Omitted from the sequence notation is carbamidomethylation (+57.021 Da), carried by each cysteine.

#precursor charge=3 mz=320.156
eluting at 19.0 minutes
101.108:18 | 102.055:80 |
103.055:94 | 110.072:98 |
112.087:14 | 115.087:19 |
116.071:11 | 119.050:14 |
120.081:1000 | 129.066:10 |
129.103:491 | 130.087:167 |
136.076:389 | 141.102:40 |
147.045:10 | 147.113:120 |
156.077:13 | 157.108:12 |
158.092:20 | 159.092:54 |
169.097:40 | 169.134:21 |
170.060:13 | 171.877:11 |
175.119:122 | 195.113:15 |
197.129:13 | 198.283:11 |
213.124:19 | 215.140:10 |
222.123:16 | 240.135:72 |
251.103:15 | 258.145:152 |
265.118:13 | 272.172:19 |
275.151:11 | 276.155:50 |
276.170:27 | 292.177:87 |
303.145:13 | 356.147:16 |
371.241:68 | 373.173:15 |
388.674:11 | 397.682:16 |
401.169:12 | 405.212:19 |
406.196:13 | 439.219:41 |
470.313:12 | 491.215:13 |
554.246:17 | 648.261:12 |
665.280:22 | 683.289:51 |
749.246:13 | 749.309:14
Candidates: {"FKEDYEK": 0.99}
Monoisotopic mass: 957.4444 Da | Intensity explained: 70% | Bonds covered: 6 of 6 | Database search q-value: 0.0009 | Order not shown by the fragments: none
Ions assigned:
101.108: imm K
102.055: imm E
120.081: imm F
129.103: y1-H2O
130.087: y1-NH3
136.076: imm Y
147.113: y1
258.145: y2-H2O
276.155: y2
276.170: b2
373.173: internal KED
397.682: y6-NH3^2
405.212: b3
406.196: y6^2
439.219: y3
554.246: y4
683.289: y5

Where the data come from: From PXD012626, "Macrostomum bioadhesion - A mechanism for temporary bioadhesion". The origin of the sample is Macrostomum lignano. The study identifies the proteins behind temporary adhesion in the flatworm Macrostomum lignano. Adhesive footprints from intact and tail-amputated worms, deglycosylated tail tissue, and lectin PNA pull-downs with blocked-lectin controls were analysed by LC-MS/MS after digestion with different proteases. enzyme=trypsin. Tandem mass spectra were obtained on Q Exactive by means of HCD fragmentation.